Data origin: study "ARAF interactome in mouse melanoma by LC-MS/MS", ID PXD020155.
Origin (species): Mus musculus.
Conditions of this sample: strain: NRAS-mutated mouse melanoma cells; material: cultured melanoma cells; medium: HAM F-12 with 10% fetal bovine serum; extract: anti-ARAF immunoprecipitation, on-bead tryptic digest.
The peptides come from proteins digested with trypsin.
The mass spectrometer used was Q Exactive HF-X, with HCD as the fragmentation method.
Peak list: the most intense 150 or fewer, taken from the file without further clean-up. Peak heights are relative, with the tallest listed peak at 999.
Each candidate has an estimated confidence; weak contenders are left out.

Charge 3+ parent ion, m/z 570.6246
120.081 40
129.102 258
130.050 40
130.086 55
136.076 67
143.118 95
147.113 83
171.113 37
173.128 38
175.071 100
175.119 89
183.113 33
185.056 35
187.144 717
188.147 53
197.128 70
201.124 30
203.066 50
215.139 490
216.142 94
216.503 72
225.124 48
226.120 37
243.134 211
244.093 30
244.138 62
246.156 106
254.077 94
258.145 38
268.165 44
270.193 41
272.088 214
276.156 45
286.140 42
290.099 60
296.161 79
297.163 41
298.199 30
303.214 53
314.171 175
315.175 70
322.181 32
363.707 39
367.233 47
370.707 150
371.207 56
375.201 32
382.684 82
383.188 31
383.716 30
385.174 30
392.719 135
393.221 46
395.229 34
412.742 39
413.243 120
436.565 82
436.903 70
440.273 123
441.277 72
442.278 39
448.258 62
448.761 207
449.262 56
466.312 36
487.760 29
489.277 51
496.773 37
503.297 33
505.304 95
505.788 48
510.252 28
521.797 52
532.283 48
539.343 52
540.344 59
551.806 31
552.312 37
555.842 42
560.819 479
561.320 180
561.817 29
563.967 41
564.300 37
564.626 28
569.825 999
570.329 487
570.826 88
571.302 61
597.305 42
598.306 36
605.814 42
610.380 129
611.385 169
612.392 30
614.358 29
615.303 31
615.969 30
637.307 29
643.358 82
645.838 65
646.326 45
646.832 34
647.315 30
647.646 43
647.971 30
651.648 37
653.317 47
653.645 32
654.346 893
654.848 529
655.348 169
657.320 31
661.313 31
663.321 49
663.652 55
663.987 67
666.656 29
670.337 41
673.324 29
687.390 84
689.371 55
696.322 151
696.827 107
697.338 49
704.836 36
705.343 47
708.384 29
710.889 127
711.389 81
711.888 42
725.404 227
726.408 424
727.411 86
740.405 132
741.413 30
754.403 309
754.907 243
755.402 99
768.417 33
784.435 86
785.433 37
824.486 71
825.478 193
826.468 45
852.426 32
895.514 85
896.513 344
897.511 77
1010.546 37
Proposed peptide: DSSLPTRTYWKEAR
Match confidence: 0.99
Theoretical neutral mass: 1708.8533 Da | Precursor mass error: -0.8 ppm | Matched intensity: 24% | From protein: Protein PRRC2C (Prrc2c, Q3TLH4) | Position in protein: 1135-1148 | Protein's organism: Mus musculus
Fragment assignments: imm Y at 136.08; a2+ at 175.07; y1+ at 175.12; b2-H2O+ at 185.06; b2+ at 203.07; y2+ at 246.16; b3-H2O+ at 272.09; b3+ at 290.10; y3+ at 375.20; b4-H2O+ at 385.17; y4+ at 503.30; y13+++ at 532.28; p-H2O+++ at 564.63; y9-NH3++ at 597.31; y9++ at 605.81; y10-NH3++ at 645.84; y10++ at 654.35; y10++ iso1 at 654.85; y10++ iso2 at 655.35; y5+ at 689.37; y11++ at 710.89; y11++ iso1 at 711.39; y11++ iso2 at 711.89; y12++ at 754.40; y12++ iso1 at 754.91; y12++ iso2 at 755.40; y6+ at 852.43